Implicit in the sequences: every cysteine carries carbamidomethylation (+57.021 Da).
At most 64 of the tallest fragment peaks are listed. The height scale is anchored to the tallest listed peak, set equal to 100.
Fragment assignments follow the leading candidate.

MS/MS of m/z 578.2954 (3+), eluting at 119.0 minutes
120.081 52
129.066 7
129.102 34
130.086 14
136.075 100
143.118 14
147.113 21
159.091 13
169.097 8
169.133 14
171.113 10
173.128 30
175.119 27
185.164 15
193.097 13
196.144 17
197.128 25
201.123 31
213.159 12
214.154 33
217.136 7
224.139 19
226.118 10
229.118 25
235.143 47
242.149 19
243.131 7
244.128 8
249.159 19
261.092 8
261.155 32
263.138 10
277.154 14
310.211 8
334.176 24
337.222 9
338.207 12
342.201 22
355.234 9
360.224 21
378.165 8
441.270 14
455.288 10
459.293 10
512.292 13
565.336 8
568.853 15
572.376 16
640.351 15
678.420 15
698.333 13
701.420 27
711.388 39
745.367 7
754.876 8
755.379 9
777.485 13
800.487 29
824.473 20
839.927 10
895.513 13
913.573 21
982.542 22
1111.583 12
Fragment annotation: y1 175.119; y4 512.292; y5 640.351; y6 711.388; y7 824.473; y8 895.513; y9 982.542; y10 1111.583; b2 263.138; b3 378.165; a2 235.143; imm(Y) 136.075
Peptide call: YVDLMESAIAQSIHR
Posterior probability: 99%
PTMs: none | Molecular formula: C75H121N21O24S | Explained intensity: 27% | Source protein: Calcium-dependent secretion activator 2 (Cadps2, Q8BYR5) | Species: Mus musculus | Precursor neutral mass: 1731.864 Da

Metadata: Derived from Mus musculus. Experimental condition: genotype: wild type. Proteolysis was carried out with trypsin. Mass spectrometer: Q Exactive Plus. Fragmentation method: HCD.